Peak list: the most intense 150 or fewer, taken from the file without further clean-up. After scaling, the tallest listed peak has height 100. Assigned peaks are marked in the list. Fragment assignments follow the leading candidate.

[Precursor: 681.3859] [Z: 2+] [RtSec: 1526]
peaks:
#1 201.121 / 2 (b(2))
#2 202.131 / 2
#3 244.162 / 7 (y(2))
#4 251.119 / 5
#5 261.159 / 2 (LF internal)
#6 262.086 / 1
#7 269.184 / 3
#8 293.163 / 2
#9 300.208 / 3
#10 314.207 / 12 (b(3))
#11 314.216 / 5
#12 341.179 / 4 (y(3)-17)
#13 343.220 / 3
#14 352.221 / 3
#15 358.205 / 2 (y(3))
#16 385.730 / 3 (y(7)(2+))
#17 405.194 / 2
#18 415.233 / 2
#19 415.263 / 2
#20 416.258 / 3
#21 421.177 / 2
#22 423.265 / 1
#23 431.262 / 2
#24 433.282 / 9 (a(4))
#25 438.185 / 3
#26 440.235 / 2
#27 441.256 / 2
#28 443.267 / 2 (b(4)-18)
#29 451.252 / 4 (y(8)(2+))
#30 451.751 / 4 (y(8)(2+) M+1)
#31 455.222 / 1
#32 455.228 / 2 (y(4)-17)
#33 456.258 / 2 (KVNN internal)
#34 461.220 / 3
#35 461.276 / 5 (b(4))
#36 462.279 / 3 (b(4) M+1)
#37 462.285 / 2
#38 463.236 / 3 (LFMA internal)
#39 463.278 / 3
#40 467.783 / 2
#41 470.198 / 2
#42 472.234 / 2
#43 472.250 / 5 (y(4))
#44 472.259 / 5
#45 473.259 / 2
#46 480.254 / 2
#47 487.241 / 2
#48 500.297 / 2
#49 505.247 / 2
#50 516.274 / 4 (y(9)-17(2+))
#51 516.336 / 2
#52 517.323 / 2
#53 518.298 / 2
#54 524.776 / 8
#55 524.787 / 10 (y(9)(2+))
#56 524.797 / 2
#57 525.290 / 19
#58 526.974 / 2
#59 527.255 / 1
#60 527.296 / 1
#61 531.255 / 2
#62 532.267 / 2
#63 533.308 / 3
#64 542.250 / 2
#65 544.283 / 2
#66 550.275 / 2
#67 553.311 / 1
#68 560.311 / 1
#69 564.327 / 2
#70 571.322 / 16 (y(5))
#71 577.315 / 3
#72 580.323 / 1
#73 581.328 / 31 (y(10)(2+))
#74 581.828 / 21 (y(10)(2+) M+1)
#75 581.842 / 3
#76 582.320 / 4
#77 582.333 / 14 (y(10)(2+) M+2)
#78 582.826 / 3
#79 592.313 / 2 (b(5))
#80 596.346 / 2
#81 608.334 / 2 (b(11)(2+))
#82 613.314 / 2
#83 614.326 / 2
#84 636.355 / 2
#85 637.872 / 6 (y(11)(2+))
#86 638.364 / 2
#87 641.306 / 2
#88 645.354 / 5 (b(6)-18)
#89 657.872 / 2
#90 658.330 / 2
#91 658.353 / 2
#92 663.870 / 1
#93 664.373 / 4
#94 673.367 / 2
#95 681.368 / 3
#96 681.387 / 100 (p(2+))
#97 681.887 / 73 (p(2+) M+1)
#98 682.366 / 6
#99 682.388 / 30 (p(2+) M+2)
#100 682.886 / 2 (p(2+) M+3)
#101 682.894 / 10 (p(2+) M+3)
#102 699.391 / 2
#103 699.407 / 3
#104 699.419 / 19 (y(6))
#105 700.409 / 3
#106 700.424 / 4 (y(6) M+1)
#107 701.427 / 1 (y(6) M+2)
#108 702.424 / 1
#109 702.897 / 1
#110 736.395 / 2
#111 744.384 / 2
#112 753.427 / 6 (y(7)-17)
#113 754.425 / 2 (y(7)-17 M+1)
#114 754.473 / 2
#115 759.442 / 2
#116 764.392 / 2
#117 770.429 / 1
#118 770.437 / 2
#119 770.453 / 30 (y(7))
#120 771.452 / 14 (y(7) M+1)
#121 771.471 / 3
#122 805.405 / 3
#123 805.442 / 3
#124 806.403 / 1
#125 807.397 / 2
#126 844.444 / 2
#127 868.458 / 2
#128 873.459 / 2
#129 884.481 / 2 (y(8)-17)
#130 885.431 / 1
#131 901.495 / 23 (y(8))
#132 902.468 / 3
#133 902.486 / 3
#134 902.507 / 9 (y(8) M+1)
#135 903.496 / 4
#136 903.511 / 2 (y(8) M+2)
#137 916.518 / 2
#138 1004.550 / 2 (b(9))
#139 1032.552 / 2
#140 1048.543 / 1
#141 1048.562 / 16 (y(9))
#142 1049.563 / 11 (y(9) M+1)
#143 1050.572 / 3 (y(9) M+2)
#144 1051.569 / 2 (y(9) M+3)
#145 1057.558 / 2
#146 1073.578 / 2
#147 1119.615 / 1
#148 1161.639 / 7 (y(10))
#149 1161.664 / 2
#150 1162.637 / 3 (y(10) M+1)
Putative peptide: SILFMAKVNNPK - 99%
Mods: none
Calculated mass: 1360.7537 Da
Error: +2.6 ppm
Cleavages seen: 11 of 11
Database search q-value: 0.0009
Protein match: Serine protease inhibitor A3K (Serpina3k, P07759)
Species: Mus musculus

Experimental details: Sample source (organism): Mus musculus. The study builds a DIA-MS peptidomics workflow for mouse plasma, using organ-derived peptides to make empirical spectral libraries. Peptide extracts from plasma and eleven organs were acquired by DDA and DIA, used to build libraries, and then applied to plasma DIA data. The sample: material: plasma; extract: endogenous peptide extract. Measurement was carried out with no protease digestion. The mass spectrometer used for acquisition was timsTOF HT.